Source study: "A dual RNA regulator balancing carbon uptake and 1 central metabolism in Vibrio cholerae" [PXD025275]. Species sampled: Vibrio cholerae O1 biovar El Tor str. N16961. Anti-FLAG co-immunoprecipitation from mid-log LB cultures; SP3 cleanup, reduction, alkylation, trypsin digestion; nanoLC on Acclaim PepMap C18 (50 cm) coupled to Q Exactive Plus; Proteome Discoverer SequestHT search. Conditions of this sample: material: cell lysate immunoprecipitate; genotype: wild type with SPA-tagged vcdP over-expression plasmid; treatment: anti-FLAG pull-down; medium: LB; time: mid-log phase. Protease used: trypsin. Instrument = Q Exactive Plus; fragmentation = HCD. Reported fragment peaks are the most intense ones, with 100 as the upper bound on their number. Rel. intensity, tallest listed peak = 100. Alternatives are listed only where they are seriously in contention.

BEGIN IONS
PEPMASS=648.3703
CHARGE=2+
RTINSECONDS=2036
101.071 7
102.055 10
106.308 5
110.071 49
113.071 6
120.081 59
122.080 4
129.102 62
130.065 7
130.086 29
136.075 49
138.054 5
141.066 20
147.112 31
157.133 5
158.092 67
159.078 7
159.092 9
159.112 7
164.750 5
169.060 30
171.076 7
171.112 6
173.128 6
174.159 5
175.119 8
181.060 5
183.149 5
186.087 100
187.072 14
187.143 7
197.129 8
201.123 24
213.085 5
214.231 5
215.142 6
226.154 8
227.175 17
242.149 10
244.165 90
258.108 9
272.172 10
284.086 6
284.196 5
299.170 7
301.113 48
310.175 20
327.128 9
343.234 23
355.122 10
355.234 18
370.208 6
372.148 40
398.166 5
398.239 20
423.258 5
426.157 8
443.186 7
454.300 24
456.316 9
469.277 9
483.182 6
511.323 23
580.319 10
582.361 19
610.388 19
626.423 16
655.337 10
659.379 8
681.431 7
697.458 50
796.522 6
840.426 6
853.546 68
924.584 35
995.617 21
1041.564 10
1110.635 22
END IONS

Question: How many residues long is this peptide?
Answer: 14 amino acid residues.

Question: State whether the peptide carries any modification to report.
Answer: No modifications to list.

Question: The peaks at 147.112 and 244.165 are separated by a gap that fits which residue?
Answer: The spacing of 97.053 matches proline (P), whose residue mass is 97.053.

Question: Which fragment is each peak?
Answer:
m/z 147.112: y1 +K
m/z 244.165: y2 +P
m/z 343.234: y3 +V
m/z 456.316: y4 +I
m/z 626.423: y6 +AV
m/z 697.458: y7 +A
m/z 796.522: y8 +V
m/z 853.546: y9 +G
m/z 924.584: y10 +A
m/z 995.617: y11 +A
m/z 1110.635: y12 +D
m/z 186.087: b2 +NA
m/z 301.113: b3 +D
m/z 372.148: b4 +A
m/z 443.186: b5 +A
m/z 840.426: b10
m/z 129.102: y1-H2O
m/z 130.086: y1-NH3
m/z 226.154: y2-H2O
m/z 169.060: b2-NH3
m/z 284.086: b3-NH3
m/z 355.122: b4-NH3
m/z 426.157: b5-NH3
m/z 483.182: b6-NH3
m/z 158.092: a2
m/z 159.078: AD-CO internal
m/z 171.112: VA internal
m/z 187.072: AD internal
m/z 197.129: VP internal
m/z 242.149: VAA internal
m/z 258.108: ADA internal
m/z 284.196: AVI internal
m/z 299.170: AAGV internal
m/z 355.234: AAVI internal

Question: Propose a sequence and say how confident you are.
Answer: {"NADAAGVAAVIVPK": "99%"}

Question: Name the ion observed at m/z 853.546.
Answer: m/z 853.546 is labelled y9, which refers to the last 9 residues (GVAAVIVPK), charge 1+.

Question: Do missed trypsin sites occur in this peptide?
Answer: No missed cleavages.

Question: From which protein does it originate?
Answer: 23S rRNA (guanosine-2'-O-)-methyltransferase RlmB (rlmB, Q9KNY2), residues 116 to 129.